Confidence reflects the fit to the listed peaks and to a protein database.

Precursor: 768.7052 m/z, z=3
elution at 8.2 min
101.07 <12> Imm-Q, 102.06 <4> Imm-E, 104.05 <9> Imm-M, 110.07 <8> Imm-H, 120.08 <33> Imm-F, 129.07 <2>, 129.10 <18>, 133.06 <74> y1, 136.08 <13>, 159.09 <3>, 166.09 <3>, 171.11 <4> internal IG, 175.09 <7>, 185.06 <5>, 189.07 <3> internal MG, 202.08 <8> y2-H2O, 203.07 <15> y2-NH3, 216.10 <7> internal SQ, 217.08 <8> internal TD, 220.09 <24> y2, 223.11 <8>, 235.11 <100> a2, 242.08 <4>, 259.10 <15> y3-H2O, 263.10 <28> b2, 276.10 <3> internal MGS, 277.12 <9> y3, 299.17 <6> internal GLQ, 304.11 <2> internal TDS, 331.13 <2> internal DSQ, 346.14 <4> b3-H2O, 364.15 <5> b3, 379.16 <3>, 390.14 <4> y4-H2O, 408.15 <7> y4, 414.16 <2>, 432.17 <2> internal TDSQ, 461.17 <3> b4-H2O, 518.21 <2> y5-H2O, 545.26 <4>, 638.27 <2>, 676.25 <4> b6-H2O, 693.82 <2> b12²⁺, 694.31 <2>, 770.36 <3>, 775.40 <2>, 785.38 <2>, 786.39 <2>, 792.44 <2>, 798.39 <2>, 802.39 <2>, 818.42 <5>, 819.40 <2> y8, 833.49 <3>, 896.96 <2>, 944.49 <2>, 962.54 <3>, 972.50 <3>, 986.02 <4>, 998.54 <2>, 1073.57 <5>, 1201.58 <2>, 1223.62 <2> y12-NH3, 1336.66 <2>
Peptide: DFTDSQLQEGKHVIGLQMGSN, 90%
Mods: none; Formula: C97H154N28O35S; Share of listed intensity explained: 77%; Bond coverage: 8 of 20; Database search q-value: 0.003; From protein: Transgelin (Tagln, P37804); Protein positions: 162-182; Observed mass: 2303.094 Da; Stretches of unproven order: D1-F2, D4-H12, I14-Q17

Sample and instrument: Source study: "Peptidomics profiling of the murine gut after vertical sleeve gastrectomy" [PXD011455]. The sample derives from Mus musculus. The sample: extract: 80% acetonitrile supernatant, HLB solid phase extraction, reduced and alkylated peptides. The analysis was done without digesting the sample with a protease. Instrument of acquisition: Q Exactive.